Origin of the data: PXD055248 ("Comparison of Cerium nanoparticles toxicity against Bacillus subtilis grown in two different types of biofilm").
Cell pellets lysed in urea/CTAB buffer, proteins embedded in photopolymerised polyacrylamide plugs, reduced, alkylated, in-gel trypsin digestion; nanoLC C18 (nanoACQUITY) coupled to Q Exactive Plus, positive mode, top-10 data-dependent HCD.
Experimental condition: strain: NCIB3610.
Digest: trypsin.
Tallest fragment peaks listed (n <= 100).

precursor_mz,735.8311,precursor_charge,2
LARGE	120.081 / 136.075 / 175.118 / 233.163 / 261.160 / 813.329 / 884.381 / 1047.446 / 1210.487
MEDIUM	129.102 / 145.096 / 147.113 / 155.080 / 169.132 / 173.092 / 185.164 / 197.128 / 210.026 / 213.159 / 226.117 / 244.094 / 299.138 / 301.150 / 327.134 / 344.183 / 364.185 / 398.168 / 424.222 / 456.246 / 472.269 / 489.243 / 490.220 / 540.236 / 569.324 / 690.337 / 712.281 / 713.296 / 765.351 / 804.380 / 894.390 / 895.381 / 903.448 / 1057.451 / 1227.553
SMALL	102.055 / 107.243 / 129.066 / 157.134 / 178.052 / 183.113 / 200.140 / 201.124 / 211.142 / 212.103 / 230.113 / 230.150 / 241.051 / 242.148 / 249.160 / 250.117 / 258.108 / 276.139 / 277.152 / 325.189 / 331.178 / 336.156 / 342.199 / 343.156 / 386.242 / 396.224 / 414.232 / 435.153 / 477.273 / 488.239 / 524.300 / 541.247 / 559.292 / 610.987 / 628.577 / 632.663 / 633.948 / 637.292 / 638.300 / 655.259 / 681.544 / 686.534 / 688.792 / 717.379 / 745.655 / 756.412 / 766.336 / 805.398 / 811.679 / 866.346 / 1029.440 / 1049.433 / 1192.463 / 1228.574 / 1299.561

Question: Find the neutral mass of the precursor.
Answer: Neutral mass: 1469.648 Da; formula: (m/z − 1.00728) × 2.

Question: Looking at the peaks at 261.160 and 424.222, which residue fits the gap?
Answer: The interval measures 163.062 and matches tyrosine (Y), residue mass 163.063.

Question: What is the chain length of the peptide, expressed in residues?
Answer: It contains 12 residues.

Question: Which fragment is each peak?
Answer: F immonium 120.081 | Y immonium 136.075 | y1 175.118 | internal ATG-H2O 212.103 | internal ATG 230.113 | a2 233.163 | internal IY-CO 249.160 | b2 261.160 | internal IY 277.152 | internal YY-CO 299.138 | internal YY 327.134 | internal YAT 336.156 | a3 396.224 | y7-H2O 2+ 398.168 | b3 424.222 | y4 540.236 | y5 655.259 | y6 712.281 | y7 813.329 | y8-H2O 866.346 | y8 884.381 | y9-H2O 1029.440 | y9 1047.446 | y10-H2O 1192.463 | y10 1210.487

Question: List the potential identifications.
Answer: FIYYATGDSYDR
Confidence: near certain
Other candidates: none
Probable second peptide in the scan: ATAGLYEQFGEER [z=2] - b2 173.092 | b4 301.150 | b5 414.232 | y4 490.220 | y5 637.292 | y6 765.351 | y7 894.390 | y8 1057.451 | y10 1227.553